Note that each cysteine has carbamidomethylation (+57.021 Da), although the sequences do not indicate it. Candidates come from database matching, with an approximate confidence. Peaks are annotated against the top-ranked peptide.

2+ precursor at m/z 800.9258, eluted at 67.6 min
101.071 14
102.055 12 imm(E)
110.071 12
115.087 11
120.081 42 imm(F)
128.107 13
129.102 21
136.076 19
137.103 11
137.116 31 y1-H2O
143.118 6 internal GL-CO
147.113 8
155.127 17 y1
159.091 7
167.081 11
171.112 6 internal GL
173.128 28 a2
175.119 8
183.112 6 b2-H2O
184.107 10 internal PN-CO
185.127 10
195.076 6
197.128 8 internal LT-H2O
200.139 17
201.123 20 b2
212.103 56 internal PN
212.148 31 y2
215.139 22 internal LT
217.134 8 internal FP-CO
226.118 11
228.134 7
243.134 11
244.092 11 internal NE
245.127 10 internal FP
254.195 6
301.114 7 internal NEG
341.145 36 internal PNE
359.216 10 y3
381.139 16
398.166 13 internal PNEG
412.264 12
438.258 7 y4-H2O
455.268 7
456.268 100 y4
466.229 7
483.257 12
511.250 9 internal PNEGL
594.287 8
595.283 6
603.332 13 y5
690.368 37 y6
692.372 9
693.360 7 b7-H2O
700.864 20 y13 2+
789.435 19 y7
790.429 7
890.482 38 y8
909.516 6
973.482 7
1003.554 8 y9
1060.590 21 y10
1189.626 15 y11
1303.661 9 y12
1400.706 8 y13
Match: VTPNEGLTVSFPFGK(+8)
Probability correct: 0.99
Chemical formula: C68[13C]6H113N15[15N]2O22
Calculated monoisotopic mass: 1599.8388 Da
Precursor error: -1.1 ppm
Intensity explained: 70%
Backbone bonds with an ion: 13 of 14
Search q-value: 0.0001
From protein: Protein RRP5 homolog (PDCD11, Q14690)
Position in protein: 1240-1254
Species: Homo sapiens
Order not fixed by the main ion series: V1-T2

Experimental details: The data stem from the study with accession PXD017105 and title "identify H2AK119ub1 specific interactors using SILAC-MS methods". The sample was obtained from Homo sapiens. Sample conditions: strain: HEK293T; material: nuclear extract pull-down; extract: mononucleosome pull-down, in-gel digest; bait: H2AK119ub1 mononucleosome and unmodified H2A mononucleosome mixed. The proteins had been digested by trypsin. Acquisition details: instrument Q Exactive, fragmentation HCD.